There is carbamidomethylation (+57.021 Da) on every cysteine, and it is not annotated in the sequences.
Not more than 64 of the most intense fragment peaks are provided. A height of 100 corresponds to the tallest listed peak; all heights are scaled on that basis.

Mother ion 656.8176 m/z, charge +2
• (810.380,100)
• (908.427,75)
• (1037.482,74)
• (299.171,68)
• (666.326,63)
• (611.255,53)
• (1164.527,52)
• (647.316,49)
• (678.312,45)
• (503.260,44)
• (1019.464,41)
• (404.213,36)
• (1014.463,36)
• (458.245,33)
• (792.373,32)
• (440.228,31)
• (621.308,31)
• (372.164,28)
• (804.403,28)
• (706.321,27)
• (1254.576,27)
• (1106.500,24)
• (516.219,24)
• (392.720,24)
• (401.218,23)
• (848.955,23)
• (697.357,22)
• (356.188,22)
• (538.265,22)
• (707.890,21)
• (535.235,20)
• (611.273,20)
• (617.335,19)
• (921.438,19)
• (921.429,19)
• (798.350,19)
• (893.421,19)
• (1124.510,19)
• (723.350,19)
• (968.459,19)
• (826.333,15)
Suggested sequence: NAIGFYGWQSGL (99%)
PTMs: none
Calculated mass: 1311.6248 Da
Explained intensity: 53%
Backbone bonds with an ion: 8 of 11
Peptide ends: one end was not made by the enzyme
Residues whose order the peaks leave open: N1-I3, G11-L12
Interpreted peaks:
| m/z | ion |
|---|---|
| 299.17 | b3 |
| 356.19 | b4 |
| 372.16 | int GWQ |
| 404.21 | y4 |
| 503.26 | b5 |
| 647.32 | y6 |
| 666.33 | b6 |
| 706.32 | b7-17 |
| 723.35 | b7 |
| 792.37 | y7-18 |
| 810.38 | y7 |
| 1014.46 | y9 |
| 1019.46 | b9-18 |
| 1037.48 | b9 |
| 1106.50 | b10-18 |
| 1124.51 | b10 |
| 1164.53 | b11-17 |

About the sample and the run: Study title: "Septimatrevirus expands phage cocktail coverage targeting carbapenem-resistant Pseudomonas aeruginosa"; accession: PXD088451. The enzyme used for digestion was trypsin. Data were collected on timsTOF HT.